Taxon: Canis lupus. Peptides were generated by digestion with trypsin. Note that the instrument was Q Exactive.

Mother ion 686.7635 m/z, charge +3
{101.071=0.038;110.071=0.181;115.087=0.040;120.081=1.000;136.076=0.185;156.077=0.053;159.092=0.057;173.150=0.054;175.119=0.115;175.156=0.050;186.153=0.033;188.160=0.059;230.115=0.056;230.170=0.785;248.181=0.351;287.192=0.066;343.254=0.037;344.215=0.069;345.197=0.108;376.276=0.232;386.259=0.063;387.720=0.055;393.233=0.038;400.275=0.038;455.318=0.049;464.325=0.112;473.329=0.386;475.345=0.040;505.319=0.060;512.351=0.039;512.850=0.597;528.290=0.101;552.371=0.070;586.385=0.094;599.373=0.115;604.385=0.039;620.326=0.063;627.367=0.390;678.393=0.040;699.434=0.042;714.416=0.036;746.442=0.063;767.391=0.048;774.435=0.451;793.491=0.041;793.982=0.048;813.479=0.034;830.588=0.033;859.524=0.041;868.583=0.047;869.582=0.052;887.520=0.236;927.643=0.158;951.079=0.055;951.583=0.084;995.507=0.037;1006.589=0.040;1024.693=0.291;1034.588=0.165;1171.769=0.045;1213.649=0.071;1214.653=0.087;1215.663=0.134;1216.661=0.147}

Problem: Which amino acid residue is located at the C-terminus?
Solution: K (lysine).

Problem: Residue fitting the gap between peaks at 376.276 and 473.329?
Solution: The match is proline (P): gap 97.053, residue mass 97.053.

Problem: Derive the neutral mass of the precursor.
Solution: Computed: 2057.269 Da. Method: (m/z − 1.00728) × 3.

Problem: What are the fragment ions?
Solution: 376.276 y1, 473.329 y2, 830.588 y3, 927.643 y4, 464.325 y4 2+, 1024.693 y5, 512.850 y5 2+, 1171.769 y6, 586.385 y6 2+, 287.192 b1, 344.215 b2, 627.367 b5, 774.435 b6, 887.520 b7, 1034.588 b8, 455.318 y2-H2O, 599.373 a5, 746.442 a6, 859.524 a7, 1006.589 a8, 552.371 internal-PPK[+229.1629], 120.081 Imm-F, 230.170 intact tag

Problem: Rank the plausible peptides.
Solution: [+229.1629]-GGPSVFIFPPK[+229.1629]PK[+229.1629] (0.99)